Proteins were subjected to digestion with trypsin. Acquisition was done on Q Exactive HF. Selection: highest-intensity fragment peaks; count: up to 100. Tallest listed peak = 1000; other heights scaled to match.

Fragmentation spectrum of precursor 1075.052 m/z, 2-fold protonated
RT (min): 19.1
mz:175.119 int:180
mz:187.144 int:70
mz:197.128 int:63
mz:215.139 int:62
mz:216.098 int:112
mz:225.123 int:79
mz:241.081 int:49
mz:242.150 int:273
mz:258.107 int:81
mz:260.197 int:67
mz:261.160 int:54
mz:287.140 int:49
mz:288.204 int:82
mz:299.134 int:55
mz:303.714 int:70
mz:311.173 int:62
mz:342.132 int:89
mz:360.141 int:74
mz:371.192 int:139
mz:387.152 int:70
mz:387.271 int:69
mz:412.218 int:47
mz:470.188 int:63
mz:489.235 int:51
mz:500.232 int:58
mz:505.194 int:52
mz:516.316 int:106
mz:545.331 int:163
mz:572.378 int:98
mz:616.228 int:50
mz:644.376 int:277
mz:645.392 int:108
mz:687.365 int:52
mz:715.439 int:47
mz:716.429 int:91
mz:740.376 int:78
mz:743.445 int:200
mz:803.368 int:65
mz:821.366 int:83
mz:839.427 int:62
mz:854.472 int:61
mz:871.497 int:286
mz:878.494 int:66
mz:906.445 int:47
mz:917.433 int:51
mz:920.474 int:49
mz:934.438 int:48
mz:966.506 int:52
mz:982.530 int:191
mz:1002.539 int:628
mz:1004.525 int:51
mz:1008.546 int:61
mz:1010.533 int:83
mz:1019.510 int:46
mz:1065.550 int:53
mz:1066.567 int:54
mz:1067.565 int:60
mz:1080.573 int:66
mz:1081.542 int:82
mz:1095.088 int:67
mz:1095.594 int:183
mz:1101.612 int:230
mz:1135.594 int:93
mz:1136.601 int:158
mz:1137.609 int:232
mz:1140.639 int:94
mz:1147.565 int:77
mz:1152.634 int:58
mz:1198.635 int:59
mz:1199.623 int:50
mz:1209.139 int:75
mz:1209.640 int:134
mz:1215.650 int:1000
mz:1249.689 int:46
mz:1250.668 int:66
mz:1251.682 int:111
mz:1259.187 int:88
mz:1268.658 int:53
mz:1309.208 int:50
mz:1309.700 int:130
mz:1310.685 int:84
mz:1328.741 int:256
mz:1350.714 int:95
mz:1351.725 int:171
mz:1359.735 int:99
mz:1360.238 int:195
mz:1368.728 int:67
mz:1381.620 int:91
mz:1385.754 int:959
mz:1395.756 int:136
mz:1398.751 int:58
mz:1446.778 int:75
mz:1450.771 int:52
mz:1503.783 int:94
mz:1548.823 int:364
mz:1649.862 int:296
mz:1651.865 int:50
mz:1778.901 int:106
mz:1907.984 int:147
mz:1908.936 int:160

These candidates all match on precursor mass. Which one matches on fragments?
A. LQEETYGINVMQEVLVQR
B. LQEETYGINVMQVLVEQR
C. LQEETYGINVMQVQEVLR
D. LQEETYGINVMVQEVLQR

LQEETYGINVMQVQEVLR, candidate C. Matched b and y fragment ions: 18 for A, 19 for B, 22 for C and 18 for D.

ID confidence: 99%
Fragment assignments:
ion	m/z
y1	175.119
b2-NH3	225.123
b2	242.150
internal QE	258.107
y2	288.204
internal EET-H2O	342.132
internal EET	360.141
b3	371.192
internal QEE	387.152
y3	387.271
b4	500.232
y4	516.316
y5	644.376
y6	743.445
b7-H2O	803.368
b7	821.366
y7-NH3	854.472
y7	871.497
b8-NH3	917.433
b8	934.438
y8	1002.539
y9	1101.612
b10	1147.565
y10-NH3	1198.635
y10	1215.650
y11	1328.741
y12-NH3	1368.728
y12	1385.754
y13	1548.823
y14	1649.862
y15	1778.901
y16	1907.984